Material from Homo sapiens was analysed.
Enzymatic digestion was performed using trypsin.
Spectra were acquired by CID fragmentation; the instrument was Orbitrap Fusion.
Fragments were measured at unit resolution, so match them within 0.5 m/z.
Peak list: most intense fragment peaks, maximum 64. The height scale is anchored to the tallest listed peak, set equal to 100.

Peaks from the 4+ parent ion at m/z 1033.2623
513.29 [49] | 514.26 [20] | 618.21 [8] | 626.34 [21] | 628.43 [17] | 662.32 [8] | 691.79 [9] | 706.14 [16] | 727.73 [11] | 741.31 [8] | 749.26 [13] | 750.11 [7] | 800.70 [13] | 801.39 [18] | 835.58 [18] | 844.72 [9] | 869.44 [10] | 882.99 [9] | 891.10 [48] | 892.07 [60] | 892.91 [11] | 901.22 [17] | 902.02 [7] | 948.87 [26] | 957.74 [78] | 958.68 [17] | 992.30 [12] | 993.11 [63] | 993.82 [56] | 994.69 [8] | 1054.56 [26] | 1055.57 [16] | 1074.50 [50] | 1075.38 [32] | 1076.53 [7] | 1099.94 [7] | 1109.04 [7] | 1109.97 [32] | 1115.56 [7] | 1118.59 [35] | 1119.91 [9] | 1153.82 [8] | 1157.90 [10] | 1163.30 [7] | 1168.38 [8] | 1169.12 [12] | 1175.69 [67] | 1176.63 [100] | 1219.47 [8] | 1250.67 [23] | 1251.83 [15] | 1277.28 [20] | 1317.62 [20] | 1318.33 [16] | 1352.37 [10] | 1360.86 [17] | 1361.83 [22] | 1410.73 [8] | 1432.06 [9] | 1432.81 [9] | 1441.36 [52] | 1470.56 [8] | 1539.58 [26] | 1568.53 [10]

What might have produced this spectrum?
- (tmt)-NLAHTEMLQDAFSLLAYSDPWSC(cam)PVGQQLDPIQR (0.99)

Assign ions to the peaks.
- y4, 513.29
- y4 M+1, 514.26
- y5, 628.43
- b10(2+), 691.79
- y12(2+), 706.14
- b11(2+), 727.73
- y6, 741.31
- b5-NH3 or y13(2+), 749.26
- b13(2+), 844.72
- y7, 869.44
- y15(2+), 891.10
- b14(2+), 901.22
- b15(2+), 957.74
- y17(2+), 992.30
- b16(2+), 993.11
- y9, 1054.56
- y9 M+1, 1055.57
- b17(2+), 1074.50
- y19-H2O(2+), 1099.94
- y10, 1153.82
- b19(2+), 1175.69
- y11, 1250.67
- y11 M+1, 1251.83
- b21(2+), 1317.62
- b22(2+), 1360.86
- y12, 1410.73

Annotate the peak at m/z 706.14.
m/z 706.14 is assigned as y12(2+), that is, the last 12 residues (CPVGQQLDPIQR), charge 2+.

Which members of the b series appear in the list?
b10, b11, b13, b14, b15, b16, b17, b19, b21 and b22.

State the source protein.
Ran-binding protein 10 (RANBP10, Q6VN20), residues 532 to 565.

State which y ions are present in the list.
y4, y5, y6, y7, y9, y10, y11, y12, y15 and y17.